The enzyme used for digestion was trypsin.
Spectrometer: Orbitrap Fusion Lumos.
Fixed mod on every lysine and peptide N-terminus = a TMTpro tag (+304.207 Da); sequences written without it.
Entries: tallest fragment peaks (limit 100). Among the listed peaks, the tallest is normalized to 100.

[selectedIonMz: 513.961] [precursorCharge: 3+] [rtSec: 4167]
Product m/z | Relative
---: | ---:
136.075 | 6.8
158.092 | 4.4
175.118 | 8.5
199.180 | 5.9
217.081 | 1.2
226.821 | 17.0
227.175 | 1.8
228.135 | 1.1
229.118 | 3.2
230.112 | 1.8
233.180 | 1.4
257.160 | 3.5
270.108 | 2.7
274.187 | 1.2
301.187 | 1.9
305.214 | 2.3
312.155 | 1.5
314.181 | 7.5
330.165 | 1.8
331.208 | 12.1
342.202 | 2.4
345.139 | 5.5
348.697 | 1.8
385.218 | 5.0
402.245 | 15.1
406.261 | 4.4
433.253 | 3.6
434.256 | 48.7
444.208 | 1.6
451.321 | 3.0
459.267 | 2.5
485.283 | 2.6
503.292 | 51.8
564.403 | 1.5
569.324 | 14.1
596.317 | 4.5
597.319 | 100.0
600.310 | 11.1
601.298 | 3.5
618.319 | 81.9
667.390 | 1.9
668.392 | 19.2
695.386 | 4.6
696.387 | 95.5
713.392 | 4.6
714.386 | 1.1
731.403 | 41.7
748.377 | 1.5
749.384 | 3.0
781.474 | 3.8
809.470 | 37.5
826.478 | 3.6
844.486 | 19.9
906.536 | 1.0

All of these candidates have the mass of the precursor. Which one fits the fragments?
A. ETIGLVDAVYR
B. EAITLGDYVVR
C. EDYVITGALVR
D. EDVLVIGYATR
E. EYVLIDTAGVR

EYVLIDTAGVR, option E. Matched b and y ion counts: 3 for A, 3 for B, 3 for C, 2 for D and 12 for E.

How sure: secure
Assigned peaks: [(175.118, "y1"), (274.187, "y2"), (331.208, "y3"), (402.245, "y4"), (503.292, "y5"), (618.319, "y6"), (731.403, "y7"), (844.486, "y8"), (434.256, "b1"), (597.319, "b2"), (696.387, "b3"), (809.470, "b4"), (158.092, "y1-NH3"), (257.160, "y2-NH3"), (314.181, "y3-NH3"), (385.218, "y4-NH3"), (485.283, "y5-H2O"), (600.310, "y6-H2O"), (601.298, "y6-NH3"), (713.392, "y7-H2O"), (826.478, "y8-H2O"), (406.261, "a1"), (569.324, "a2"), (668.392, "a3"), (781.474, "a4"), (199.180, "internal-LI-CO"), (217.081, "internal-DT"), (227.175, "internal-LI"), (228.135, "internal-AGV"), (229.118, "internal-ID"), (230.112, "internal-TAG"), (312.155, "internal-IDT-H2O"), (330.165, "internal-IDT"), (342.202, "internal-LID"), (345.139, "internal-DTAG"), (136.075, "Imm-Y"), (305.214, "whole tag")]